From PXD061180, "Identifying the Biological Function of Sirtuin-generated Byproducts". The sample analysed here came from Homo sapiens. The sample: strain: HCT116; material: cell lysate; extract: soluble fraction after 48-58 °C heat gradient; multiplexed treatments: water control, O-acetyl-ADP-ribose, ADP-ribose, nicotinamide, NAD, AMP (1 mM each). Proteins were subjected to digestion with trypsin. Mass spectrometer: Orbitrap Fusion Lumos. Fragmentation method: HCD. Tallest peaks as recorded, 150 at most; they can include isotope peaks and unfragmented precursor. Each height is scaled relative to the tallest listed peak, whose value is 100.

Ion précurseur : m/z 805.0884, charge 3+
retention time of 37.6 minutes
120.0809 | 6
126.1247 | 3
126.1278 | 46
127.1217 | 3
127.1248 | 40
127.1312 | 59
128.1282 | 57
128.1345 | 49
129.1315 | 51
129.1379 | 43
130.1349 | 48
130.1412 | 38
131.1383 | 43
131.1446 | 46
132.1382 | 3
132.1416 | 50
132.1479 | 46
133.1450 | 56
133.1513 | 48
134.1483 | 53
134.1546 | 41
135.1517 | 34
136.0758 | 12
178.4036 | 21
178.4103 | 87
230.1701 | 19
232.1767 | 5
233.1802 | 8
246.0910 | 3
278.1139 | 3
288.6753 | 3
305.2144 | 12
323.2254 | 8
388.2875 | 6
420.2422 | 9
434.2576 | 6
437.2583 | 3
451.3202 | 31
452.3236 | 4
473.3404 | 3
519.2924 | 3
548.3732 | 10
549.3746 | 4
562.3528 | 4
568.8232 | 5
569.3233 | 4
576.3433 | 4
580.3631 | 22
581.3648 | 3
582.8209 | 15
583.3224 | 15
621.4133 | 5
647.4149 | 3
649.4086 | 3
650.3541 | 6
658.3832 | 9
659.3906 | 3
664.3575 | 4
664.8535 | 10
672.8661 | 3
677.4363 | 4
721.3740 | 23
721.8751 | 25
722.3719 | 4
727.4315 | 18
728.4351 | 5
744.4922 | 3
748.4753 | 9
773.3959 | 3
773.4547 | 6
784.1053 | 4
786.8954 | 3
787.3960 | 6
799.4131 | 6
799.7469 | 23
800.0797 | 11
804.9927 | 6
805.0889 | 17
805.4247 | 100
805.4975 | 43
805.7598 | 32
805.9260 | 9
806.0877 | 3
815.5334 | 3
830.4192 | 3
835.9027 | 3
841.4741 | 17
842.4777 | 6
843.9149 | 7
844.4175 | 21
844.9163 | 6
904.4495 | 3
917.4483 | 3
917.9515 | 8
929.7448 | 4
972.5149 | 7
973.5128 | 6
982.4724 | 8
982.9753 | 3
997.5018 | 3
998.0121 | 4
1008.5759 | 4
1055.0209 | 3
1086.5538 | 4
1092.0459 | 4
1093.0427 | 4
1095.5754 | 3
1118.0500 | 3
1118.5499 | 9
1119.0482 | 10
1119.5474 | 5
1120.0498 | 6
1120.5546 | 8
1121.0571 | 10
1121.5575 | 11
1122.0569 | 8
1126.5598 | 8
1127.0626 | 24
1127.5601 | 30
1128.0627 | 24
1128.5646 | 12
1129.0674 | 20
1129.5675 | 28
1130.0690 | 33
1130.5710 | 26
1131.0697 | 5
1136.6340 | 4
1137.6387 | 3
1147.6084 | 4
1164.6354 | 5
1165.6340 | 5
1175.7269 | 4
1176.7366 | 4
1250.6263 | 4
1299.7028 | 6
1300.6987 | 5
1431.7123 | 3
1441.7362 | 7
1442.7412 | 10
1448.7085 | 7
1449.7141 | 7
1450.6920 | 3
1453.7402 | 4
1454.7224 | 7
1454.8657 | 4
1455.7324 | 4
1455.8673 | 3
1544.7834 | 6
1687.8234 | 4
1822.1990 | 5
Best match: (+304.21)-DRVPTYQYNMNFEK(+304.21)
Estimated probability: 0.99
Also possible: none close
Modified residues: a TMTpro tag on the N-terminus and a TMTpro tag on K14 | Theoretical neutral mass: 2412.2393 Da | Share of listed intensity explained: 57% | Bonds covered: 10 of 13 | Protein match: Caspase-7 (CASP7, P55210) | Protein positions: 53-66 | Measured neutral mass: 2412.243 Da
Peak assignments: 120.0809 immonium F | 126.1247 reporter | 126.1278 reporter | 127.1217 reporter | 127.1248 reporter | 127.1312 reporter | 128.1282 reporter | 128.1345 reporter | 129.1315 reporter | 129.1379 reporter | 130.1349 reporter | 130.1412 reporter | 131.1383 reporter | 131.1446 reporter | 132.1382 reporter | 132.1416 reporter | 132.1479 reporter | 133.1450 reporter | 133.1513 reporter | 134.1483 reporter | 134.1546 reporter | 135.1517 reporter | 136.0758 immonium Y | 288.6753 b2++ | 305.2144 intact tag | 420.2422 b1+ | 437.2583 b5++ | 451.3202 y1+ | 452.3236 y1+ isotope | 562.3528 y2-H2O+ | 576.3433 b2+ | 580.3631 y2+ | 581.3648 y2+ isotope | 582.8209 b7++ | 583.3224 b7++ isotope | 647.4149 a3+ | 658.3832 b3-NH3+ | 659.3906 b3-NH3+ isotope | 664.3575 b8++ | 721.3740 b9++ | 721.8751 b9++ isotope | 722.3719 b9++ 2nd isotope | 727.4315 y3+ | 728.4351 y3+ isotope | 786.8954 b10++ | 787.3960 b10++ isotope | 799.4131 parent-NH3+++ | 805.0889 parent+++ | 841.4741 y4+ | 842.4777 y4+ isotope | 843.9149 b11++ | 917.4483 b12++ | 972.5149 y5+ | 973.5128 y5+ isotope | 997.5018 y13++ | 998.0121 y13++ isotope | 1086.5538 y6+ | 1136.6340 a7+ | 1137.6387 a7+ isotope | 1147.6084 b7-NH3+ | 1164.6354 b7+ | 1165.6340 b7+ isotope | 1441.7362 b9+ | 1442.7412 b9+ isotope